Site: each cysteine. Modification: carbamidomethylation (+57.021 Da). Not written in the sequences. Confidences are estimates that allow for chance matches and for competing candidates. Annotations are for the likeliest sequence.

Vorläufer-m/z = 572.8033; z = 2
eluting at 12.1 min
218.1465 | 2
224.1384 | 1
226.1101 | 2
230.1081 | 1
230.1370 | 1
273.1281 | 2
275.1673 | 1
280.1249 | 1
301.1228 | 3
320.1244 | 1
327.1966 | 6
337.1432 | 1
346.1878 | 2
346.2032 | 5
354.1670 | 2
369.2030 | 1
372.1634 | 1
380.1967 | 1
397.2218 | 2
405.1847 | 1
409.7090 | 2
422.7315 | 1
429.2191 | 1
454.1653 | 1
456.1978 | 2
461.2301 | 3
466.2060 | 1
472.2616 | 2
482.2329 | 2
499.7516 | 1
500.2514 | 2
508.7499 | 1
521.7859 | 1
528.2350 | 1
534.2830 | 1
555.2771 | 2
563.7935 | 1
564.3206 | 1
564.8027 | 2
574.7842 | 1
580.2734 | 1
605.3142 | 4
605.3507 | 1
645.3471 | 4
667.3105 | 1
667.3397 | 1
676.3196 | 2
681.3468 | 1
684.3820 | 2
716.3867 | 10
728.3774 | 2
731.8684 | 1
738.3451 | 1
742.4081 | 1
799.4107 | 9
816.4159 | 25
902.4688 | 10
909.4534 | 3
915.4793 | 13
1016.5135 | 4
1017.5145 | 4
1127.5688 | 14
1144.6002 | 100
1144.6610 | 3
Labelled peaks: [(218.15, "y2"), (275.17, "y3"), (346.20, "y4"), (372.16, "int NWA"), (429.22, "b3"), (461.23, "y5"), (499.75, "b10^2"), (500.25, "y10-17^2"), (508.75, "y10^2"), (563.79, "precursor-18^2"), (645.35, "y7"), (667.34, "b6-17"), (684.38, "b6"), (716.39, "y8"), (799.41, "b7"), (902.47, "y9"), (909.45, "b9-18"), (1016.51, "y10"), (1017.51, "y10 iso1"), (1144.60, "precursor")]
Assignment: KNWAAIDAGAK - high
PTMs: none; Formula: C51H81N15O15; Calculated mass: 1143.6037 Da; Backbone bonds with an ion: 9 of 10

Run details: Protease used: trypsin.